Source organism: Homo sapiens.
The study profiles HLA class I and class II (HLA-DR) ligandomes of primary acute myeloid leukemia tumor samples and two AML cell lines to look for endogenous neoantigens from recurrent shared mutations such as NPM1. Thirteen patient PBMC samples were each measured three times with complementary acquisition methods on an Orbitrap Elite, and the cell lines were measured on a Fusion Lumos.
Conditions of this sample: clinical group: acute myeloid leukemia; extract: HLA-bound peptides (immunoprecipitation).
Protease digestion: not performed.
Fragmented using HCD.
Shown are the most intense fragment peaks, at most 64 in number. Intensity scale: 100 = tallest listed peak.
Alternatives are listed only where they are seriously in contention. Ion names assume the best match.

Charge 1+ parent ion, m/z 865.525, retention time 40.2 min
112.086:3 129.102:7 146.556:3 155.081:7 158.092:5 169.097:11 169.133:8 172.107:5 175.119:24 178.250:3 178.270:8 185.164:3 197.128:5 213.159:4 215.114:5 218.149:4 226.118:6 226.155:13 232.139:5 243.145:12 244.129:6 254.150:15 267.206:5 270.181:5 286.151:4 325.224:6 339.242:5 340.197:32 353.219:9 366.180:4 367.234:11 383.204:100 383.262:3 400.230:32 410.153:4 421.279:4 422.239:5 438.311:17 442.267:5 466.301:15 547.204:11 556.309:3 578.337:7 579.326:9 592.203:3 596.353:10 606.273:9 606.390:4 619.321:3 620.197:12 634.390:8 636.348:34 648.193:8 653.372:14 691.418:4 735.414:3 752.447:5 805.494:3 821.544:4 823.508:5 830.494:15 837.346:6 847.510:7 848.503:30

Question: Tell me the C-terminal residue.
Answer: Residue: arginine (R).

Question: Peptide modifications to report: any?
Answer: No reportable modification.

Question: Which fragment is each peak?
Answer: 112.086 = immonium R-NH3; 155.081 = int GP; 169.097 = int PA; 169.133 = int PV-CO; 175.119 = y(1); 185.164 = a(2); 197.128 = int PV; 213.159 = b(2); 226.118 = int PAG; 232.139 = y(2); 254.150 = int VGP; 270.181 = b(3); 339.242 = a(4); 353.219 = int VGPV; 367.234 = b(4); 383.204 = y(4)-NH3; 400.230 = y(4); 422.239 = int PVPAG; 466.301 = b(5); 579.326 = y(6)-NH3; 596.353 = y(6); 634.390 = b(7); 636.348 = y(7)-NH3; 653.372 = y(7); 691.418 = b(8); 735.414 = y(8)-NH3; 752.447 = y(8); 847.510 = precursor-H2O; 848.503 = precursor-NH3

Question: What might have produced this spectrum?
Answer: LVGPVPAGR
Match probability: 99%

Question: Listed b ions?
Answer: b2, b3, b4, b5, b7 and b8.